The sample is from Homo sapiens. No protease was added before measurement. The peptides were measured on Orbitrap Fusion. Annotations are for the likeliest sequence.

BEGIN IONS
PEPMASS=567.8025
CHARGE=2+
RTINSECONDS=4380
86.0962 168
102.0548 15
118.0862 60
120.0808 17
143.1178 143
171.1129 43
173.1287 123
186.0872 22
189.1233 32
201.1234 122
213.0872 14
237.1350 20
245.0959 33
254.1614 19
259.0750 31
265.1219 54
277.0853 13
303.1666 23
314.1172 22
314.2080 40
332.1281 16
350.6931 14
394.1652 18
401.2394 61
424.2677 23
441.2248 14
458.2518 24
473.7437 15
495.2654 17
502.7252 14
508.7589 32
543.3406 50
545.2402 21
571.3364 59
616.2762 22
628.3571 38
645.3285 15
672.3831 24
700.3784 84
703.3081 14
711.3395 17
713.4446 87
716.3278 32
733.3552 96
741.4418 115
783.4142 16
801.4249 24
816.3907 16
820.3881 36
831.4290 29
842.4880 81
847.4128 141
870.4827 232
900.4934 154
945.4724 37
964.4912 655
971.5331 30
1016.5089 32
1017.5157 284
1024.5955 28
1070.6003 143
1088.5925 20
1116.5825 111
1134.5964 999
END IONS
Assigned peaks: 86.0962: immonium L/I, 102.0548: immonium E, 118.0862: y1, 120.0808: immonium F, 143.1178: a2, 171.1129: b2, 265.1219: y2, 394.1652: y3, 424.2677: b4, 458.2518: internal-PRFG, 473.7437: y8-H2O 2+, 543.3406: a5, 571.3364: b5, 628.3571: b6, 700.3784: internal-PRFGIE, 711.3395: y6, 713.4446: a7, 741.4418: b7, 842.4880: a8, 870.4827: b8, 900.4934: y8-CH4SO, 964.4912: y8, 1017.5157: b9, 1134.5964: parent
Rank 1: GLPRFGIEM[Oxidation]V (confidence 99%)
Modifications: oxidation on M9; Molecular formula: C51H83N13O14S; Calculated monoisotopic mass: 1133.5903 Da; Bonds covered: 7 of 9; Taxon: Homo sapiens; Measured neutral mass: 1133.590 Da
Apparently also in the isolation window: SLLSPM[Oxidation]SVNAV (2+, m/z 567.30): 189.1233: y2, 201.1234: b2, 303.1666: y3, 314.2080: b3, 401.2394: b4, 645.3285: b6, 733.3552: y7, 820.3881: y8, 831.4290: b8, 945.4724: b9, 1016.5089: b10